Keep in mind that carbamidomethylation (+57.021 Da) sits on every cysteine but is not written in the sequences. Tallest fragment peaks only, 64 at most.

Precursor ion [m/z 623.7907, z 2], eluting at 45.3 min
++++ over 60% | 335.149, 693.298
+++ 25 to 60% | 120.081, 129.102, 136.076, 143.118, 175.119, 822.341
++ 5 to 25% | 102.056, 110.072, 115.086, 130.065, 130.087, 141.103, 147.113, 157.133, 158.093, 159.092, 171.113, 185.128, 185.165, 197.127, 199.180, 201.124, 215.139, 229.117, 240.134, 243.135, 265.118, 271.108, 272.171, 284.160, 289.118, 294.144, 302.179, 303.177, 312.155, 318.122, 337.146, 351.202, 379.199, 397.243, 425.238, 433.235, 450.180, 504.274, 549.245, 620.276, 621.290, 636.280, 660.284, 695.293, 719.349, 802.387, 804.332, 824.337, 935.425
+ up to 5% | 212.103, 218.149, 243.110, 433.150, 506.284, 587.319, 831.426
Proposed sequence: [-17.0265]-QSIIEGSVDCR (prob. 99%)
Molecular formula: C50H83N15O20S
Theoretical neutral mass: 1245.5660 Da
Precursor error: +0.7 ppm
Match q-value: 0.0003
Source protein: Small ribosomal subunit protein eS1 (PHATRDRAFT_17545, B7FPM3)
Location: 118-128
Taxon: Phaeodactylum tricornutum
Precursor neutral mass: 1245.567 Da
Annotation: 102.056: Imm-E, 158.093: y1-NH3, 175.119: y1, 201.124: SI internal, 215.139: IE-CO internal, 243.135: IE internal, 284.160: a3, 294.144: b3-H2O, 312.155: b3, 318.122: y2-NH3, 335.149: y2, 397.243: a4, 425.238: b4, 433.150: y3-NH3, 450.180: y3, 549.245: y4, 636.280: y5, 693.298: y6, 804.332: y7-H2O, 822.341: y7, 935.425: y8

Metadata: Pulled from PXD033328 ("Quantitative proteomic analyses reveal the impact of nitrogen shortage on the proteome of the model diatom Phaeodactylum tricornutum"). Organism(s): Phaeodactylum tricornutum. Sample conditions: strain: Pt1 CCMP2561; material: cells; time: 7 days. Protein cleavage by trypsin. MS2 spectra: HCD, acquired on Q Exactive HF.